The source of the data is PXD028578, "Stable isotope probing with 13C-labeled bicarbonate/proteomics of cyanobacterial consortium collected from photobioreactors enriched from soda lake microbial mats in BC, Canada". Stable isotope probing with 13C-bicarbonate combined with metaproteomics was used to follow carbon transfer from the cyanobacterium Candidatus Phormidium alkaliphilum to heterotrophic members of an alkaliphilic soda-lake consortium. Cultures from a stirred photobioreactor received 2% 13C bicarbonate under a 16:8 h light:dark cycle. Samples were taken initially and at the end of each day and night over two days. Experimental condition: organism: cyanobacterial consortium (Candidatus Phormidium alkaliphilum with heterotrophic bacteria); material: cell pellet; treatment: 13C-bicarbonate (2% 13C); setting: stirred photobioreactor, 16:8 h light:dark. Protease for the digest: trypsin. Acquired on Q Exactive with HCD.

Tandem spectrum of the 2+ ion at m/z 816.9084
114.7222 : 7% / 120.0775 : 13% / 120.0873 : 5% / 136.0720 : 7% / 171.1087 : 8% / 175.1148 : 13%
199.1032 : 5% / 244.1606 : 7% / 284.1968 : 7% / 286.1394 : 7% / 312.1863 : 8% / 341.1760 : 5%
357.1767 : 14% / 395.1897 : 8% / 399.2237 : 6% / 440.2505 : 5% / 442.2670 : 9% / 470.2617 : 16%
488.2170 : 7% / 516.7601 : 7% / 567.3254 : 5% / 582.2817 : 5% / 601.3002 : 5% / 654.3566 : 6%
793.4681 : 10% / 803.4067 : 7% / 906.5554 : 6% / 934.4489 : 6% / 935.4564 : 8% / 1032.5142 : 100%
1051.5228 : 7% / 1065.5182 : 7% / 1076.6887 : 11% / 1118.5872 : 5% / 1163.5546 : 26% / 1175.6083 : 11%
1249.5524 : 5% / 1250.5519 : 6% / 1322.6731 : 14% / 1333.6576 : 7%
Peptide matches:
1. ADLGLMPSQMAETIR, probability 0.90
Calculated monoisotopic mass: 1631.8011 Da
Precursor error: +0.7 ppm
Bonds covered: 5 of 14
Precursor neutral mass: 1631.802 Da
Annotated peaks:
* 284.1968 = internal LGL
* 286.1394 = internal DLG
* 357.1767 = b4
* 399.2237 = internal DLGL
* 442.2670 = a5
* 470.2617 = b5
* 516.7601 = y9++
* 582.2817 = y10++
* 601.3002 = b6
* 935.4564 = y8
* 1032.5142 = y9
* 1163.5546 = y10
* 1333.6576 = y12